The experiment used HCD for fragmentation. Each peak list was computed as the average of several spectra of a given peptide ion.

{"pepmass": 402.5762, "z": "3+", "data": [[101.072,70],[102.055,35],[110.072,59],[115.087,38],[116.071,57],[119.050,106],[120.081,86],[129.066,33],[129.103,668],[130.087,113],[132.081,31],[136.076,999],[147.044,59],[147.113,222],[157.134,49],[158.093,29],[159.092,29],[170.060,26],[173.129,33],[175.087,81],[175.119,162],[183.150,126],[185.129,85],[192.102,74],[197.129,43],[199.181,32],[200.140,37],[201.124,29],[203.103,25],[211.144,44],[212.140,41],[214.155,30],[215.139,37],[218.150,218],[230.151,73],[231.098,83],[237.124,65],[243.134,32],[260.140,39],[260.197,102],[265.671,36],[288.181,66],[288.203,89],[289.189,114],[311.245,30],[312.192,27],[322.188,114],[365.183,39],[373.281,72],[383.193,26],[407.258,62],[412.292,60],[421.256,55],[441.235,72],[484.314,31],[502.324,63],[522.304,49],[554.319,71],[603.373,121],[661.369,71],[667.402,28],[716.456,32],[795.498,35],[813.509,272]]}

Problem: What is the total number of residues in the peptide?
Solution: Number of residues: 10.

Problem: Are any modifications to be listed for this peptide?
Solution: Negative.

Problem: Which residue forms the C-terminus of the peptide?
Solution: Residue: lysine (K).

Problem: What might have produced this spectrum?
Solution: YTKPITELLK
Confidence: high, 99%

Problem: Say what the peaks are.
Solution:
102.055 imm. E
129.103 y1-H2O
130.087 y1-NH3
136.076 imm. Y
147.113 y1
237.124 a2
260.197 y2
312.192 PIT internal
373.281 y3
407.258 y7²⁺
441.235 PITE internal
484.314 y4-H2O
502.324 y4
554.319 PITEL internal
667.402 PITELL internal
716.456 y6
795.498 y7-H2O
813.509 y7

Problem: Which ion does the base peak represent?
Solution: The ion imm. Y gives the peak at m/z 136.076; it corresponds to the immonium ion of tyrosine.

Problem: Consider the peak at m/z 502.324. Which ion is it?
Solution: m/z: 502.324 | Ion: y4 | Description: the last 4 residues (ELLK), charge 1+

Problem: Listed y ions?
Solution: y1, y2, y3, y4, y6 and y7.